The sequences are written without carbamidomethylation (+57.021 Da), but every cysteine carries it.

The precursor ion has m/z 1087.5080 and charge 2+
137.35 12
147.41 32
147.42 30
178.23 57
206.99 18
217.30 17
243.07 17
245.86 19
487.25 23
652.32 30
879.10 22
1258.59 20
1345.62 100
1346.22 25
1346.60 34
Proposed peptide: SAENISNISYNDTISTSTEK
ID confidence: possible
Other contenders: none
Peaks accounted for:
ion	m/z
y(12)	1345.62
y(6)	652.32
y(11)	1258.59

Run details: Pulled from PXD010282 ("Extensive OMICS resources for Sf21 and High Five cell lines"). Species in the dataset: Spodoptera frugiperda and Trichoplusia ni. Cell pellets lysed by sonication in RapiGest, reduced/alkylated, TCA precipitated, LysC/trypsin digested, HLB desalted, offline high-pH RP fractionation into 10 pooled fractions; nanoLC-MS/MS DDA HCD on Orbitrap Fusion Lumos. Sample details: strain: High Five; material: cells; extract: tryptic peptides, high pH reversed-phase prefractionated; method: MaxQuant Andromeda peak list, HCD FTMS. The digest was prepared with trypsin. Fragments with a clear isotope pattern were recalculated as singly charged ions.